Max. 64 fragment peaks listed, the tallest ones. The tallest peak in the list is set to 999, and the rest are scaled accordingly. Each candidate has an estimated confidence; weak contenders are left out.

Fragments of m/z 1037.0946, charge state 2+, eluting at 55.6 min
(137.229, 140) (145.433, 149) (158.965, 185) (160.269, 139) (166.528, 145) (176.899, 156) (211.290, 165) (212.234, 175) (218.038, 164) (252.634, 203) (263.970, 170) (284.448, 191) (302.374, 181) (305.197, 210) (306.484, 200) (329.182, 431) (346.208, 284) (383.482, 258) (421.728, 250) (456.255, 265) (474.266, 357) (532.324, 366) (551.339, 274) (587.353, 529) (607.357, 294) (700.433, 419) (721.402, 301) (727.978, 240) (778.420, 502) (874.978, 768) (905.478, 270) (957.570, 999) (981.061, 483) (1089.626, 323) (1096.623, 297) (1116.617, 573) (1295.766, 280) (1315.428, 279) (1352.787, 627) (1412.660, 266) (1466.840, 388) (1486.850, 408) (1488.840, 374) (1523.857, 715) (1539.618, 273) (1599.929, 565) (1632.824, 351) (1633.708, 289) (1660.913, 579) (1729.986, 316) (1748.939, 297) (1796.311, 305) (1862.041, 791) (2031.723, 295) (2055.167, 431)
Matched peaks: 329.182: y3-NH3; 346.208: y3; 456.255: y4-H2O; 474.266: y4; 532.324: b5-H2O; 587.353: y5; 607.357: b6; 700.433: y6; 721.402: b7; 778.420: b8; 957.570: y9; 1116.617: b11; 1295.766: y12; 1352.787: y13; 1466.840: y14; 1486.850: b15; 1523.857: y15; 1599.929: b16; 1660.913: y16
First choice: IVISHGNGPQIGSLLIQQAK
P(correct): 0.99
Could also be: none found
Elemental formula: C92H157N27O27; Theoretical neutral mass: 2072.1742 Da; Mass error: +0.2 ppm; Bond coverage: 10 of 19; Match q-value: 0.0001; Neutral mass: 2072.175 Da; Order not shown by the fragments: I1-S4, P9-I11, G12-L14, Q18-K20

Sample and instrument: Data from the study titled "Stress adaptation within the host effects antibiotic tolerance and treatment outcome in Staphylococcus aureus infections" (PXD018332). The biological material was derived from Staphylococcus aureus. The study asks how host-mediated stress (acidic pH, neutrophils, murine abscesses) and antibiotic treatment promote antibiotic-tolerant persisters in Staphylococcus aureus. Proteomics of insoluble protein fractions was used to link protein aggregation with dormancy and regrowth. Insoluble protein fraction digested with trypsin by microwave-assisted digestion (60°C, 30 min), dried, dissolved in 0.1% formic acid; nanoAcquity UPLC coupled to Q Exactive, HCD fragmentation. Conditions of this sample: extract: insoluble protein fraction, trypsin digest. The protein sample was treated with trypsin for digestion. The spectra were recorded on Q Exactive.